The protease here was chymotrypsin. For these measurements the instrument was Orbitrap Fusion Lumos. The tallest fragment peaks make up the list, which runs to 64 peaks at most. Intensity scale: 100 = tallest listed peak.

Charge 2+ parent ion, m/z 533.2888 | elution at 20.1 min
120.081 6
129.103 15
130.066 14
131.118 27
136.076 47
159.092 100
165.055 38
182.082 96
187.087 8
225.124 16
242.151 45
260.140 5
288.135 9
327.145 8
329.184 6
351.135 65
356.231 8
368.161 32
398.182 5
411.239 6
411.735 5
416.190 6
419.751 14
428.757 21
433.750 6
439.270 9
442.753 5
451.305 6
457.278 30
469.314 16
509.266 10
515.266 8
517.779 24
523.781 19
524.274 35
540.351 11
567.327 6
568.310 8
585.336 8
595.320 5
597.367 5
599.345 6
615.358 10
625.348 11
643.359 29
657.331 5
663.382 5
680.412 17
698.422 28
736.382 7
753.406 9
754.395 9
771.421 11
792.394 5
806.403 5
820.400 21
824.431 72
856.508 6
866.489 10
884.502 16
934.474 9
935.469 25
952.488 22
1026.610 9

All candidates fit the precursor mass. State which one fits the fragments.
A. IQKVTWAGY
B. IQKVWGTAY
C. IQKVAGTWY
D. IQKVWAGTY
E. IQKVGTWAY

Pick C, IQKVAGTWY.

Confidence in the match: 99%
Ion assignments: 136.08 Y immonium, 159.09 W immonium, 182.08 y1, 225.12 b2-NH3, 242.15 b2, 260.14 int(TW-CO), 288.14 int(TW), 329.18 int(VAGT), 356.23 int(QKV), 368.16 y2, 416.19 int(AGTW), 433.75 b8-H2O++, 442.75 b8++, 451.31 b4-H2O, 469.31 b4, 540.35 b5, 597.37 b6, 680.41 b7-H2O, 698.42 b7, 824.43 y7, 856.51 a8, 866.49 b8-H2O, 884.50 b8, 934.47 y8-H2O, 935.47 y8-NH3, 952.49 y8